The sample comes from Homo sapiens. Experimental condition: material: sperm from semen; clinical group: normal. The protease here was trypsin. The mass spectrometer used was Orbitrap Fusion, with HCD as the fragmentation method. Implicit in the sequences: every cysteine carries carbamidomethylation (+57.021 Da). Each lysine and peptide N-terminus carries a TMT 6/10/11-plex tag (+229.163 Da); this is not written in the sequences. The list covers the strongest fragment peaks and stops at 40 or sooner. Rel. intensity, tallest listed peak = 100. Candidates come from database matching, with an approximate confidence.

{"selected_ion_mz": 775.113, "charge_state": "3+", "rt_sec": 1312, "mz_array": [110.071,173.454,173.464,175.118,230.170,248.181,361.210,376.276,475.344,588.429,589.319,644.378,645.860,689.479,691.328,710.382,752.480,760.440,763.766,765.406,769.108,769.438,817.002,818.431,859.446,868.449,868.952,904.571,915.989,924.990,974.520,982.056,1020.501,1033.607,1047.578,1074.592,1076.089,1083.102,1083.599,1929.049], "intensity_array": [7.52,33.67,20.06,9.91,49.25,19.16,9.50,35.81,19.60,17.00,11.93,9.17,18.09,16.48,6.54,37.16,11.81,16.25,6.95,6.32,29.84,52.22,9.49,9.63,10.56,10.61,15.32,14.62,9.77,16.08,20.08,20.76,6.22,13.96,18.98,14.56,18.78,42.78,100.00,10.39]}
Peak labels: 230.170 -> tag ion | 361.210 -> b_1 | 376.276 -> y_1 | 475.344 -> y_2 | 588.429 -> y_3 | 589.319 -> b_6++ | 645.860 -> b_7++ | 689.479 -> y_4 | 691.328 -> b_4 | 710.382 -> b_8++ | 752.480 -> y_9++ | 765.406 -> b_9-H2O++ | 769.108 -> precursor-H2O+++ | 769.438 -> precursor-NH3+++ | 817.002 -> y_10++ | 859.446 -> b_11-H2O++ | 868.449 -> b_11++ | 868.952 -> b_11++ isotope | 904.571 -> y_6 | 915.989 -> b_12-H2O++ | 924.990 -> b_12++ | 974.520 -> b_13++ | 982.056 -> y_13++ | 1033.607 -> y_7
Putative peptide: MNSEEKLEQSTIVK, high
PTMs: only the fixed ones
Molecular formula: C92[13C]12H178N21[15N]3O32S
Calculated mass: 2322.3073 Da
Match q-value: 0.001
Protein: Peptidyl-prolyl cis-trans isomerase FKBP4 (FKBP4, Q02790)
Position in protein: 261-274
Cleavage: one end was not made by the enzyme
Order not shown by the fragments: N2-E4, Q9-S10